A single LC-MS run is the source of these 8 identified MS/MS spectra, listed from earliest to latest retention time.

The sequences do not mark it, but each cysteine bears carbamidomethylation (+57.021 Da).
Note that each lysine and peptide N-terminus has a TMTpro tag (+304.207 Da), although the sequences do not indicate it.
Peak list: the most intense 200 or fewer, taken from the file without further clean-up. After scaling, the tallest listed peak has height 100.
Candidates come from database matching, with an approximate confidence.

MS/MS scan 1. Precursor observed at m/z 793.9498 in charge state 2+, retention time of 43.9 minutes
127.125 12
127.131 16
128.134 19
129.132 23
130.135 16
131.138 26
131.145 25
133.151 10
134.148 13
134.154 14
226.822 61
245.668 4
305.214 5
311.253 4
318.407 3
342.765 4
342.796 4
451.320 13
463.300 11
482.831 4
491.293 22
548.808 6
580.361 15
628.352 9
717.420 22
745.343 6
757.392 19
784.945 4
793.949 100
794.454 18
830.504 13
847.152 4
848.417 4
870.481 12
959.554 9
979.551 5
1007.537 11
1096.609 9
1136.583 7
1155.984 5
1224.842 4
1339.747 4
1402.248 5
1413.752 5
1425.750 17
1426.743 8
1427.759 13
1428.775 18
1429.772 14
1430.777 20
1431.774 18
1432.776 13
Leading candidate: WHELHEK
Estimated probability: 0.99
Modified residues: only the fixed ones
Molecular formula: C61[13C]14H113N15[15N]4O18
Intensity explained: 66%
Precursor neutral mass: 1585.885 Da
Assigned peaks: 127.125 is reporter ion | 127.131 is reporter ion | 128.134 is reporter ion | 129.132 is reporter ion | 130.135 is reporter ion | 131.138 is reporter ion | 131.145 is reporter ion | 133.151 is reporter ion | 134.148 is reporter ion | 134.154 is reporter ion | 305.214 is intact tag | 451.320 is y1 | 463.300 is a1 | 491.293 is b1 | 548.808 is y6^2+ | 580.361 is y2 | 628.352 is b2 | 717.420 is y3 | 757.392 is b3 | 784.945 is p-H2O^2+ | 793.949 is p^2+ | 794.454 is p^2+ isotope | 830.504 is y4 | 870.481 is b4 | 959.554 is y5 | 1007.537 is b5 | 1096.609 is y6 | 1136.583 is b6

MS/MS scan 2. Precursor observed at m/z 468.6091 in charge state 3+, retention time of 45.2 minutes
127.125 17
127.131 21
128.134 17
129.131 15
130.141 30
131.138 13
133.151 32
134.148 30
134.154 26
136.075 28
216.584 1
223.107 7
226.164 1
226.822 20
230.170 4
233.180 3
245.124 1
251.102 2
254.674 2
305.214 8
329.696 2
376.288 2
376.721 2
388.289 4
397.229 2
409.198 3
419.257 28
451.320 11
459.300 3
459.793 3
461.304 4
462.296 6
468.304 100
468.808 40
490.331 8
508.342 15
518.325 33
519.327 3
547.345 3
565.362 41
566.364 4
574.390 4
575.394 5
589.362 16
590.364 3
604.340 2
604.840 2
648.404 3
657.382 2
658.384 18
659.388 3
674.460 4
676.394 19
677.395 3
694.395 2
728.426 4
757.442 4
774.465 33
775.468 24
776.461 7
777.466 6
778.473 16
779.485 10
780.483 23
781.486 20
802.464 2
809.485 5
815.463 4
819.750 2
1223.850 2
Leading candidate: NVASYGGK
Estimated probability: 0.99
Modified residues: only the fixed ones
Molecular formula: C50[13C]14H104N12[15N]4O18
Intensity explained: 55%
Precursor neutral mass: 1402.805 Da
Assigned peaks: 127.125 is reporter ion | 127.131 is reporter ion | 128.134 is reporter ion | 129.131 is reporter ion | 130.141 is reporter ion | 131.138 is reporter ion | 133.151 is reporter ion | 134.148 is reporter ion | 134.154 is reporter ion | 136.075 is Imm-Y | 223.107 is int SY-CO | 226.164 is y1^2+ | 251.102 is int SY | 254.674 is y2^2+ | 305.214 is intact tag | 419.257 is b1 | 451.320 is y1 | 490.331 is a2 | 508.342 is y2 | 518.325 is b2 | 519.327 is b2 isotope | 565.362 is y3 | 566.364 is y3 isotope | 589.362 is b3 | 590.364 is b3 isotope | 648.404 is a4 | 658.384 is b4-H2O | 659.388 is b4-H2O isotope | 676.394 is b4 | 677.395 is b4 isotope | 728.426 is y4 | 815.463 is y5

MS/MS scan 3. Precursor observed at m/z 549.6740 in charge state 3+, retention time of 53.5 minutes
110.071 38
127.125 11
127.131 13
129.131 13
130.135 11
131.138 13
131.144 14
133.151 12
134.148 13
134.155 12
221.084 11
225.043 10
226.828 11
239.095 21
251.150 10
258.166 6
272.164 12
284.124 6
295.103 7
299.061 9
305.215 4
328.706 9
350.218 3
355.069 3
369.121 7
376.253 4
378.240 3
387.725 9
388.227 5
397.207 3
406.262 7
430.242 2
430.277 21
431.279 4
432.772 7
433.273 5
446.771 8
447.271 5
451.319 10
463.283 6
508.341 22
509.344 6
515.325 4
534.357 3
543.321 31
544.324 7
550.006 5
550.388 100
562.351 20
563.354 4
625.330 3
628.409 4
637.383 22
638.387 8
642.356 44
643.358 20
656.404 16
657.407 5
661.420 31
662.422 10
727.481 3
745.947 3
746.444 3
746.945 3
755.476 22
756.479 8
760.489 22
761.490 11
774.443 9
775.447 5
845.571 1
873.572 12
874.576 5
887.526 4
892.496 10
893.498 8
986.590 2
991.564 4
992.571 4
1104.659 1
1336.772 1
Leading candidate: ASVVVLHEGK
Estimated probability: 0.99
Modified residues: only the fixed ones
Molecular formula: C62[13C]14H129N15[15N]4O20
Intensity explained: 44%
Precursor neutral mass: 1646.000 Da
Assigned peaks: 110.071 is Imm-H | 127.125 is reporter ion | 127.131 is reporter ion | 129.131 is reporter ion | 130.135 is reporter ion | 131.138 is reporter ion | 131.144 is reporter ion | 133.151 is reporter ion | 134.148 is reporter ion | 134.155 is reporter ion | 305.215 is intact tag | 350.218 is int VLH | 376.253 is b1 | 387.725 is y4^2+ | 388.227 is y4^2+ isotope | 451.319 is y1 | 463.283 is b2 | 508.341 is y2 | 509.344 is y2 isotope | 534.357 is a3 | 562.351 is b3 | 563.354 is b3 isotope | 637.383 is y3 | 638.387 is y3 isotope | 661.420 is b4 | 662.422 is b4 isotope | 760.489 is b5 | 761.490 is b5 isotope | 774.443 is y4 | 775.447 is y4 isotope | 873.572 is b6 | 874.576 is b6 isotope | 887.526 is y5 | 986.590 is y6
Probable second peptide in the scan: THIVHLPDAIAR (3+), giving 430.277 is y4 | 543.321 is b2 | 642.356 is y6 | 656.404 is b3 | 755.476 is b4 | 892.496 is y8 | 991.564 is y9

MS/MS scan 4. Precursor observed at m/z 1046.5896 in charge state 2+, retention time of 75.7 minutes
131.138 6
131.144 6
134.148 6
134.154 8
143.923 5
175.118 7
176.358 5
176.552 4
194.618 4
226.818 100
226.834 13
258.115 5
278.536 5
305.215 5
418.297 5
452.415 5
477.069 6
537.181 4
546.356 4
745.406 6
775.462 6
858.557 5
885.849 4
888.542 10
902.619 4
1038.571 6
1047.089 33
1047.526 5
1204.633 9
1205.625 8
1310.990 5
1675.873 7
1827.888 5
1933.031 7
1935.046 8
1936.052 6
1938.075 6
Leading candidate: LGATQLPTGNYAVVIDR
Estimated probability: 0.90
Modified residues: only the fixed ones
Molecular formula: C87[13C]7H155N23[15N]2O28
Intensity explained: 21%
Precursor neutral mass: 2091.165 Da
Assigned peaks: 131.138 is reporter ion | 131.144 is reporter ion | 134.148 is reporter ion | 134.154 is reporter ion | 175.118 is y1 | 305.215 is intact tag | 418.297 is b1 | 546.356 is b3 | 775.462 is b5 | 888.542 is b6 | 1204.633 is y11

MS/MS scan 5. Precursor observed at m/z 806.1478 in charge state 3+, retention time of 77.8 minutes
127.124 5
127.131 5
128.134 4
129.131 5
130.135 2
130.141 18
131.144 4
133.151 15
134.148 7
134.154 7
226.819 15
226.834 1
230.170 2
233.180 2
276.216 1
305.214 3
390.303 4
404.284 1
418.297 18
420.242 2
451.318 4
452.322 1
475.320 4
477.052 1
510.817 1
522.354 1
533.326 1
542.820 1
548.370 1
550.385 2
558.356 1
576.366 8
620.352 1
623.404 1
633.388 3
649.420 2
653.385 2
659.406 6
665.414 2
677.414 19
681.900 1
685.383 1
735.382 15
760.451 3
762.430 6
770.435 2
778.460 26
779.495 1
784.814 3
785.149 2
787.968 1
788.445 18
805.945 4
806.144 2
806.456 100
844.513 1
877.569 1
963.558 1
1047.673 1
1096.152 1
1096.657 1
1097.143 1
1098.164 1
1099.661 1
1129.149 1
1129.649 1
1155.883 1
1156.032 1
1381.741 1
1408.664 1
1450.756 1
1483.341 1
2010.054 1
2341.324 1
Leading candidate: KM[Oxidation]AEGIDGLVLDVK
Estimated probability: 0.90
Modified residues: oxidation on M2
Molecular formula: C89[13C]21H189N19[15N]6O31S
Intensity explained: 25%
Precursor neutral mass: 2415.422 Da
Assigned peaks: 127.124 is reporter ion | 127.131 is reporter ion | 128.134 is reporter ion | 129.131 is reporter ion | 130.135 is reporter ion | 130.141 is reporter ion | 131.144 is reporter ion | 133.151 is reporter ion | 134.148 is reporter ion | 134.154 is reporter ion | 305.214 is intact tag | 451.318 is y1 | 452.322 is y1 isotope | 542.820 is b4^2+ | 550.385 is y2 | 665.414 is y3 | 685.383 is b7^2+ | 770.435 is b9^2+ | 784.814 is p-CH4SO^3+ | 785.149 is p-CH4SO^3+ isotope | 806.144 is p^3+ | 877.569 is y5 | 1047.673 is y7

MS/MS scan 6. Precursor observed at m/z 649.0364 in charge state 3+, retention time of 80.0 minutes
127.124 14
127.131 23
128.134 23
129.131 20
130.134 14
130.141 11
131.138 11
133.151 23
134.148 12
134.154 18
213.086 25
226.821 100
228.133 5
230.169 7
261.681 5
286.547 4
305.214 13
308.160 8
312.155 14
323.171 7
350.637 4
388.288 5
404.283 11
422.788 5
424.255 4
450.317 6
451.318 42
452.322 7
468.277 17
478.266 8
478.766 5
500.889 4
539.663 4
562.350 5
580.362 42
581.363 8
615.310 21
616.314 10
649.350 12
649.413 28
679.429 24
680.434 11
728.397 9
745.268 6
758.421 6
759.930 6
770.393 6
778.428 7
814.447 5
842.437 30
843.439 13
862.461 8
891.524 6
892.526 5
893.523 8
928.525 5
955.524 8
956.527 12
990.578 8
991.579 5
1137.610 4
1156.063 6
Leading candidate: YM[Oxidation]LNLPDVVEK
Estimated probability: 0.99
Modified residues: oxidation on M2
Molecular formula: C76[13C]14H147N15[15N]4O25S
Intensity explained: 63%
Precursor neutral mass: 1944.087 Da
Assigned peaks: 127.124 is reporter ion | 127.131 is reporter ion | 128.134 is reporter ion | 129.131 is reporter ion | 130.134 is reporter ion | 130.141 is reporter ion | 131.138 is reporter ion | 133.151 is reporter ion | 134.148 is reporter ion | 134.154 is reporter ion | 213.086 is int PD | 228.133 is int LN | 305.214 is intact tag | 312.155 is int PDV | 451.318 is y1 | 452.322 is y1 isotope | 468.277 is b1 | 562.350 is y2-H2O | 580.362 is y2 | 581.363 is y2 isotope | 615.310 is b2 | 616.314 is b2 isotope | 679.429 is y3 | 680.434 is y3 isotope | 728.397 is b3 | 814.447 is a4 | 842.437 is b4 | 843.439 is b4 isotope | 891.524 is b5-CH4SO | 892.526 is b5-CH4SO isotope | 893.523 is y5 | 955.524 is b5 | 990.578 is y6 | 991.579 is y6 isotope

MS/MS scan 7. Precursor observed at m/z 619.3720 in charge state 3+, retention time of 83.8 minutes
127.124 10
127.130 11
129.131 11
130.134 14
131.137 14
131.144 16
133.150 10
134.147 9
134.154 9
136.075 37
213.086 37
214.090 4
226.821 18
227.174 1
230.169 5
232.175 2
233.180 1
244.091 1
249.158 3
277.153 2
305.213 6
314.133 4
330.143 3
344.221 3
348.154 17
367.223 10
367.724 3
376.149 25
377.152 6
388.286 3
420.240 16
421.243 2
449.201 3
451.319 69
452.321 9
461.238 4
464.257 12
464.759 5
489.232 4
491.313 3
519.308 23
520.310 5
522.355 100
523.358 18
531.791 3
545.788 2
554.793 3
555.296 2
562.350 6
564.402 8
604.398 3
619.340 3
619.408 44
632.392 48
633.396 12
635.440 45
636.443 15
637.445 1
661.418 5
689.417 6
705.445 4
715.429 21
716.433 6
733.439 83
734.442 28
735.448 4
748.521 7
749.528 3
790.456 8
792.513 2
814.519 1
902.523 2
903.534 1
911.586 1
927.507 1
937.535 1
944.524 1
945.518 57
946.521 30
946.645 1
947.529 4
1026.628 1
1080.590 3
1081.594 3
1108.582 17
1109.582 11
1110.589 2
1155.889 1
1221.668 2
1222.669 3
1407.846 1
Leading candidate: DVLTPDYLLAK
Estimated probability: 0.99
Modified residues: only the fixed ones
Molecular formula: C74[13C]14H144N14[15N]4O24
Intensity explained: 82%
Precursor neutral mass: 1855.094 Da
Assigned peaks: 127.124 is reporter ion | 127.130 is reporter ion | 129.131 is reporter ion | 130.134 is reporter ion | 131.137 is reporter ion | 131.144 is reporter ion | 133.150 is reporter ion | 134.147 is reporter ion | 134.154 is reporter ion | 136.075 is Imm-Y | 213.086 is int PD | 214.090 is int PD isotope | 227.174 is int LL | 249.158 is int YL-CO | 277.153 is int YL | 305.213 is intact tag | 314.133 is int TPD | 376.149 is int PDY | 377.152 is int PDY isotope | 420.240 is b1 | 421.243 is b1 isotope | 451.319 is y1 | 452.321 is y1 isotope | 489.232 is int PDYL | 491.313 is a2 | 519.308 is b2 | 520.310 is b2 isotope | 522.355 is y2 | 523.358 is y2 isotope | 604.398 is a3 | 632.392 is b3 | 633.396 is b3 isotope | 635.440 is y3 | 636.443 is y3 isotope | 637.445 is y3 2nd isotope | 705.445 is a4 | 715.429 is b4-H2O | 716.433 is b4-H2O isotope | 733.439 is b4 | 734.442 is b4 isotope | 735.448 is b4 2nd isotope | 748.521 is y4 | 749.528 is y4 isotope | 911.586 is y5 | 927.507 is b6-H2O | 945.518 is b6 | 946.521 is b6 isotope | 947.529 is b6 2nd isotope | 1080.590 is a7 | 1081.594 is a7 isotope | 1108.582 is b7 | 1109.582 is b7 isotope | 1110.589 is b7 2nd isotope | 1221.668 is b8

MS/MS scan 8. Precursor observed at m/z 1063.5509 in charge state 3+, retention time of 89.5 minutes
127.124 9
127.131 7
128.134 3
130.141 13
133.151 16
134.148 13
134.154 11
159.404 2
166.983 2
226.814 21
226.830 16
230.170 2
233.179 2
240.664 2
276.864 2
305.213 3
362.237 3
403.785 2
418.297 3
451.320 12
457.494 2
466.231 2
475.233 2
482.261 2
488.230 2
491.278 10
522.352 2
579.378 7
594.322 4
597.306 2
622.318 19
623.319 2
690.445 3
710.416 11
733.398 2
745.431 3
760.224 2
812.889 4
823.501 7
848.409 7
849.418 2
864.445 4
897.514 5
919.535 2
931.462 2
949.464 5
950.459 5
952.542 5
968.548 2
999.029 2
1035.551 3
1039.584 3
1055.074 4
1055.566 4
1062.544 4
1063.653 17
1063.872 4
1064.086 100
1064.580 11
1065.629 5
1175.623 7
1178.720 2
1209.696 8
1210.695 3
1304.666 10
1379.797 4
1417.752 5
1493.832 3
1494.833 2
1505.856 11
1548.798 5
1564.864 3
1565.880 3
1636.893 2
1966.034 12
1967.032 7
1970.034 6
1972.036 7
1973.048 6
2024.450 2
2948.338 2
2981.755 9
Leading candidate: LAEDMVETMYHANGIGLAAPQVGELVR
Estimated probability: 0.90
Modified residues: only the fixed ones
Molecular formula: C133[13C]7H227N35[15N]2O43S2
Intensity explained: 24%
Precursor neutral mass: 3187.631 Da
Assigned peaks: 127.124 is reporter ion | 127.131 is reporter ion | 128.134 is reporter ion | 130.141 is reporter ion | 133.151 is reporter ion | 134.148 is reporter ion | 134.154 is reporter ion | 305.213 is intact tag | 418.297 is b1 | 733.398 is b4 | 812.889 is b11^2+ | 848.409 is b12^2+ | 864.445 is b5 | 897.514 is y8 | 968.548 is y9 | 1039.584 is y10 | 1209.696 is y12 | 1210.695 is y12 isotope | 1379.797 is y14 | 1493.832 is y15 | 1494.833 is y15 isotope | 1564.864 is y16 | 1565.880 is y16 isotope
Probable second peptide in the scan: GEMPETLLEIMQK (2+), giving 451.320 is y1 | 491.278 is b2 | 579.378 is y2 | 622.318 is b3 | 710.416 is y3 | 823.501 is y4 | 949.464 is b6 | 952.542 is y5 | 1062.544 is b7 | 1065.629 is y6 | 1175.623 is b8 | 1304.666 is b9 | 1417.752 is b10 | 1505.856 is y10 | 1548.798 is b11 | 1636.893 is y11

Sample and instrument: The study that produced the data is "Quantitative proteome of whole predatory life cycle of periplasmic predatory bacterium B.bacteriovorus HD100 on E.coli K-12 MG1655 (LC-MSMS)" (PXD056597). Organism(s): Bdellovibrio bacteriovorus HD100. Sample conditions: strain: HD100 and K-12 MG1655; material: cell pellet; genotype: wild type; medium: Ca/HEPES buffer. Proteins were subjected to digestion with trypsin. The peptides were measured on Orbitrap Fusion Lumos.